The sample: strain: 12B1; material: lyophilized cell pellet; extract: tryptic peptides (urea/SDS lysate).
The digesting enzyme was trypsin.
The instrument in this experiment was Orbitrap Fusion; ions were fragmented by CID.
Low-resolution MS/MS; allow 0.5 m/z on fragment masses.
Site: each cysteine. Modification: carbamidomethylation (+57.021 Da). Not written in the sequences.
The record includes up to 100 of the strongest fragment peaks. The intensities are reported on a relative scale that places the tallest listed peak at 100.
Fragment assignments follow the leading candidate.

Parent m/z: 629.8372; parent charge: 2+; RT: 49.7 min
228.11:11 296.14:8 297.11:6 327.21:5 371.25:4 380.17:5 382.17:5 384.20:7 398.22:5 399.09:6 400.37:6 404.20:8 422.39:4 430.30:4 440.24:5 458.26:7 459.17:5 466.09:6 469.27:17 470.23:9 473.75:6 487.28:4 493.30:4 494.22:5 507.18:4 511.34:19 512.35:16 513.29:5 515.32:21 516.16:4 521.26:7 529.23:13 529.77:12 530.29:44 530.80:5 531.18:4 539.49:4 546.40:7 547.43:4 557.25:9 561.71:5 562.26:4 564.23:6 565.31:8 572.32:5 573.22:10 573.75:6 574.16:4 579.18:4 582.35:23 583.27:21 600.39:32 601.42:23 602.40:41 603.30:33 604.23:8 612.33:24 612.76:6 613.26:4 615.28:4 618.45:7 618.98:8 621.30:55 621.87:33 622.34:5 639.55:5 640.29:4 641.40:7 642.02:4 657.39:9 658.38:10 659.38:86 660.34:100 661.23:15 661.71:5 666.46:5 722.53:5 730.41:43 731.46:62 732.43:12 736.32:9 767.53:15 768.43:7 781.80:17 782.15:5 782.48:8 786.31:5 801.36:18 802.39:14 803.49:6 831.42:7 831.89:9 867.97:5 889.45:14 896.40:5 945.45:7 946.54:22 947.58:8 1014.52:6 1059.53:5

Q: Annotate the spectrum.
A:
y4 404.20
y6 602.40
y7 659.38
y8 730.41
y9 801.36
y11 945.45
y12++ 529.77
b4 371.25
b5 458.26
b6 529.23
b7 600.39
b8 657.39
y2-H2O 228.11
y5-H2O 487.28
y7-H2O 641.40
b3-H2O 296.14
b5-H2O 440.24
b6-H2O 511.34
b7-H2O 582.35
a5 430.30
prec-H2O++ 621.30

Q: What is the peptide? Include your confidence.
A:
1. LSLGSAAGPTGTAR	firm, 99%

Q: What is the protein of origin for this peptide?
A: ENTH domain-containing protein (AB1Y20_023036, A0AB34JD78), residues 250 to 263.

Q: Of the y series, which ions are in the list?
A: y4, y6, y7, y8, y9, y11 and y12.

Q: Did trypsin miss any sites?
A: Missed sites: 0.